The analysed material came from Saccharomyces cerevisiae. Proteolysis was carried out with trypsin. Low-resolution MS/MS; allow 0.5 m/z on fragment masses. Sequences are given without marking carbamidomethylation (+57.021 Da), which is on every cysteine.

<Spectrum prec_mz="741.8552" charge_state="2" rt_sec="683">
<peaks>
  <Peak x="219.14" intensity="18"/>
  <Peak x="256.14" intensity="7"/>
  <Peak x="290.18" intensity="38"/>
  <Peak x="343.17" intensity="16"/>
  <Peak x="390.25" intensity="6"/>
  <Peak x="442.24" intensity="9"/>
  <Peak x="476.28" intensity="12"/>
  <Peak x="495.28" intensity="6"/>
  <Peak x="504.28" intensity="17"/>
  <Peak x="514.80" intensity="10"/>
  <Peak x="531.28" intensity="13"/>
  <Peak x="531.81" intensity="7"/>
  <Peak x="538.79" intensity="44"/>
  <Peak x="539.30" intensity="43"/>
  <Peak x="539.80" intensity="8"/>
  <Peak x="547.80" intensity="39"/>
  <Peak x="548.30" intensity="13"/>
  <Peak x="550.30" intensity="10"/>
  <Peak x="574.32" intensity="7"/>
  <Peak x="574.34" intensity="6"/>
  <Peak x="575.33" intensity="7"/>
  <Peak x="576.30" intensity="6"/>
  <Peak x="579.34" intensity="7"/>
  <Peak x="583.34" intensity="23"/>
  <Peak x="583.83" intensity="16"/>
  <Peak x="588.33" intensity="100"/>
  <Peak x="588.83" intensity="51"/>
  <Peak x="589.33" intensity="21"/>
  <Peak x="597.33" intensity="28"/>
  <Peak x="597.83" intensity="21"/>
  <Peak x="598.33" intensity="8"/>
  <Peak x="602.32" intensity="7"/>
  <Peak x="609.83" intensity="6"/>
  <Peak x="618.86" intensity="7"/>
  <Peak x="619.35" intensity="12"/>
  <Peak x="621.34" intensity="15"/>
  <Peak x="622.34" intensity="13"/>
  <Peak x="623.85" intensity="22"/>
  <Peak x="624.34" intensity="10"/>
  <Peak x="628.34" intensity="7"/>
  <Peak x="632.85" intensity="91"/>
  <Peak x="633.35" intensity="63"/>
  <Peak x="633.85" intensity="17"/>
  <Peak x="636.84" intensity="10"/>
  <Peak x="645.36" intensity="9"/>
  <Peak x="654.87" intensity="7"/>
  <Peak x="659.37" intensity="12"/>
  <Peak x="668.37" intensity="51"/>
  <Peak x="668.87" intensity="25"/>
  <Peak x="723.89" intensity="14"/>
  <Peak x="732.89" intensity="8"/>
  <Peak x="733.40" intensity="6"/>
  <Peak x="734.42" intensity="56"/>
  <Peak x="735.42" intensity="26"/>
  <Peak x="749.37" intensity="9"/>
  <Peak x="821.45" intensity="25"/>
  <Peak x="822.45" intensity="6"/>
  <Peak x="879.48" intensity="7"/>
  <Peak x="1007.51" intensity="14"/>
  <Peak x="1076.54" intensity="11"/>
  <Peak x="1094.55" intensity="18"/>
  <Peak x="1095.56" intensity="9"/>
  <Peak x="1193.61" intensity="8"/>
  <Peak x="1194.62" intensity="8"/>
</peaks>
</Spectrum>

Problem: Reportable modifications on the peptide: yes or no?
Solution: Negative.

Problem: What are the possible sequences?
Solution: YRTEALSGESVAAE (99%)

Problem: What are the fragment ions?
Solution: 219.14 y2; 290.18 y3; 476.28 y5; 504.28 b9²⁺; 547.80 b10²⁺; 550.30 b4; 588.33 y6-NH3 or b11-H2O²⁺; 597.33 b11²⁺; 621.34 b5; 632.85 b12²⁺; 668.37 b13²⁺; 732.89 precursor-H2O²⁺; 734.42 b6; 735.42 b6 M+1; 749.37 y8; 821.45 b7; 822.45 b7 M+1; 1007.51 b9; 1076.54 b10-H2O; 1094.55 b10; 1095.56 b10 M+1; 1193.61 b11

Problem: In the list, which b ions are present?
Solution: b4, b5, b6, b7, b9, b10, b11, b12 and b13.

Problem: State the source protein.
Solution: Cell division control protein 11 (CDC11, P32458), residues 291 to 304.

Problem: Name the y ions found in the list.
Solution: y2, y3, y5 and y8.

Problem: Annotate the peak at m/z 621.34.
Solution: m/z 621.34 represents b5, namely the first 5 residues (YRTEA), charge 1+.